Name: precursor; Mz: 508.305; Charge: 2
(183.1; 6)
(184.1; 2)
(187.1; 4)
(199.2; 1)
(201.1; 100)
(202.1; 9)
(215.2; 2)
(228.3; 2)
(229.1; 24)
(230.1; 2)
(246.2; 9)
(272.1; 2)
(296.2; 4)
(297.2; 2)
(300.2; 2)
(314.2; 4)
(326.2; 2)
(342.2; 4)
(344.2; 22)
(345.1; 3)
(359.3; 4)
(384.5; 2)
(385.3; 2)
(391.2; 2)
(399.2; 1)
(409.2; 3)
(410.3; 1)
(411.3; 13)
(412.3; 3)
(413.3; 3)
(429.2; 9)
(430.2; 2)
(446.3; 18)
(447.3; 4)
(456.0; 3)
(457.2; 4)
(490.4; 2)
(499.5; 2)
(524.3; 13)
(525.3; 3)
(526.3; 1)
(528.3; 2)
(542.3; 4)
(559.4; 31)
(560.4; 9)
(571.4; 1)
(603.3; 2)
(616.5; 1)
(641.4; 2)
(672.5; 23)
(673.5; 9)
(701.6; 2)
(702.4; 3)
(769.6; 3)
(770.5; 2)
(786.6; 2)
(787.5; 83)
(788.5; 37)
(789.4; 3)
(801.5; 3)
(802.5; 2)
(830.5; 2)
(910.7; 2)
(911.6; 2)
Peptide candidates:
- DLDIISIVK - 99%
Mods: none
Formula: C46H82N10O15
Monoisotopic mass: 1014.5961 Da
Explained intensity: 75%
Precursor neutral mass: 1014.595 Da
Ion assignments: a2 at 201.1 | b2 at 229.1 | y2 at 246.2 | b3-H2O at 326.2 | y3-NH3 at 342.2 | b3 at 344.2 | y3 at 359.3 | a4 or y4-NH3 at 429.2 | y4 at 446.3 | y4 isotope at 447.3 | b4 at 457.2 | precursor-H2O 2+ at 499.5 | y5 at 559.4 | y5 isotope at 560.4 | y6 at 672.5 | y6 isotope at 673.5 | y7-H2O at 769.6 | y7 at 787.5 | y7 isotope at 788.5

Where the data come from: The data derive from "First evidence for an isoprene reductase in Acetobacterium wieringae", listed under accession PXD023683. An anaerobic enrichment culture dominated by Acetobacterium wieringae (with a minor Comamonas sp.) was grown on H2/bicarbonate with or without isoprene to find proteins involved in isoprene reduction to methylbutene. Label-free comparative metaproteomics of replicate cultures from both conditions was combined with metagenome-assembled genomes. Recorded for this sample: organism: enrichment culture (Acetobacterium wieringae and Comamonas sp.); material: cells; medium: H2/bicarbonate minimal medium; treatment: isoprene; time: 10 days. The protein sample was treated with trypsin for digestion. MS/MS on Orbitrap Fusion Lumos, fragmentation by HCD. MS2 resolution: low (0.5 m/z tolerance).